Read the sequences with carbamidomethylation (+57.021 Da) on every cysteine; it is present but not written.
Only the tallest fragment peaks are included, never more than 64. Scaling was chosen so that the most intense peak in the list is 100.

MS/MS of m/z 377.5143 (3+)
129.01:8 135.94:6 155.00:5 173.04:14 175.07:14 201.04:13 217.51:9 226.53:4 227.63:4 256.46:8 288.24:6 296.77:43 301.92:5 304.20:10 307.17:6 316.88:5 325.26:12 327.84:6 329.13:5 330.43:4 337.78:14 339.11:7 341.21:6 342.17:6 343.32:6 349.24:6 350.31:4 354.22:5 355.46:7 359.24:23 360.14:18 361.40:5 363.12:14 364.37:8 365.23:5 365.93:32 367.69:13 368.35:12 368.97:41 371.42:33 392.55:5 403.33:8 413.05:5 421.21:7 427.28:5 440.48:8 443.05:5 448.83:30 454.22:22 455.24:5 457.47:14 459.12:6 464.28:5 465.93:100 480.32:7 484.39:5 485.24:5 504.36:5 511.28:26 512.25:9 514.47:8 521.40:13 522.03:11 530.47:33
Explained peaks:
| m/z | ion |
|---|---|
| 307.17 | y_2 +CK |
| 454.22 | y_3 +F |
| 511.28 | y_4 +G |
| 256.46 | y_4(2+) |
| 337.78 | y_5(2+) +Y |
| 465.93 | y_7(2+) +KQ |
| 530.47 | y_8(2+) +E |
| 201.04 | b_2 +AE |
| 173.04 | a_2 |
| 455.24 | y_3 iso1 |
| 512.25 | y_4 iso1 |
Proposed peptide: AEKQYGFCK [0.99]
Formula: C50H75N13O15S
Organism: Bos taurus
Stretches of unproven order: K3-Q4, C8-K9

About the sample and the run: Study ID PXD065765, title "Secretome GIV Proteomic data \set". Sample species: Grouper iridovirus. Recorded for this sample: strain: grouper kidney (GK) cell line; material: culture supernatant (secretome); treatment: Grouper iridovirus infection; dose: MOI 0.1; time: 24 hours post infection; extract: 0.1 µm filtered, 3 kDa concentrated supernatant proteins. Peptides were generated by digestion with trypsin. Fragmentation was carried out by CID, with LTQ Orbitrap Velos as the instrument. Expect fragment mass errors of up to 0.5 m/z.